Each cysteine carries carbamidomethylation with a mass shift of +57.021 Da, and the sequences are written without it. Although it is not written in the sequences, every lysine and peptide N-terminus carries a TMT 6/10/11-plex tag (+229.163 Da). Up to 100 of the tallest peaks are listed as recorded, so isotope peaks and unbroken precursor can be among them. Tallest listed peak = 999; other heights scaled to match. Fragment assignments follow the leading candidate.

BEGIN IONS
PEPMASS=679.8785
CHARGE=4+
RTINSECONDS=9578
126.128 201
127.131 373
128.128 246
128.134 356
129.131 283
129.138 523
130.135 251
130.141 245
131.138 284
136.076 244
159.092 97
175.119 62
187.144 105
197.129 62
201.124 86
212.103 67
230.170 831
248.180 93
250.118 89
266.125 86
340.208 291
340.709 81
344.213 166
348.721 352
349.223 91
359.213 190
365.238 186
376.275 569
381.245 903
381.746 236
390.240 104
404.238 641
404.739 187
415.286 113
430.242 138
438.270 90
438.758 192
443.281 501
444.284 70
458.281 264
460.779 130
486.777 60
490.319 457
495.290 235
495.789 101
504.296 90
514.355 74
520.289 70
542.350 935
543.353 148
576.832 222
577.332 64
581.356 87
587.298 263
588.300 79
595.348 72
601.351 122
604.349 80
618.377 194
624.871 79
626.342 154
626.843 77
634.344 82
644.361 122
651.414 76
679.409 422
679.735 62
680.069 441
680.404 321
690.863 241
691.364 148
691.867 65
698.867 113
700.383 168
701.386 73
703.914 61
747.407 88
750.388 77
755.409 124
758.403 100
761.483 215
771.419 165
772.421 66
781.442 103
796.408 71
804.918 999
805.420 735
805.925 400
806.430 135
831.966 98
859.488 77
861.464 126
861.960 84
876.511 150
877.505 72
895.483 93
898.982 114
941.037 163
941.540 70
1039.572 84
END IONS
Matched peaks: 542.35 b(3) | 381.25 y(5)++ | 230.17 cleaved tag | 404.24 b(5)++ | 376.28 y(1) | 129.14 tag reporter | 443.28 b(2) | 127.13 tag reporter | 128.13 tag reporter | 340.21 b(4)++ | 131.14 tag reporter | 129.13 tag reporter | 130.14 tag reporter | 128.13 tag reporter | 130.14 tag reporter | 136.08 imm(Y) | 381.75 y(5)++ M+1 | 495.29 b(7)-H2O++ | 576.83 y(8)++ | 761.48 y(5) | 126.13 tag reporter | 438.76 y(6)++ | 404.74 b(5)++ M+1 | 344.21 b(1) | 876.51 y(6) | 543.35 b(3) M+1 | 430.24 y(6)-NH3++ | 460.78 b(6)++ | 755.41 y(11)++ | 898.98 y(14)++ | 698.87 y(10)++ | 415.29 a(2) | 495.79 b(7)-H2O++ M+1 | 504.30 b(7)++ | 266.13 int(HQ) | 201.12 int(LS) | 1039.57 y(7) | 634.34 y(9)++ | 340.71 b(4)++ M+1 | 604.35 b(9)++ | 859.49 y(6)-NH3 | 514.36 a(3) | 595.35 b(9)-H2O++ | 444.28 b(2) M+1 | 520.29 y(7)++ | 577.33 y(8)++ M+1
Best match: NVVHQLSVTLEDLYN(+0.98)GATRK
Assignment confidence: confident
Also possible: nothing close
Molecular formula: C114[13C]8H200N30[15N]2O37 | Precursor error: -4.1 ppm | From protein: DnaJ homolog subfamily A member 1 (DNAJA1, P31689) | Organism: Homo sapiens | Precursor neutral mass: 2715.485 Da | Order taken from the database: V8-T9, G16-R19

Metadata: This sample is of Homo sapiens origin. The proteins had been digested by trypsin. Fragmentation by HCD; spectra measured on Q Exactive.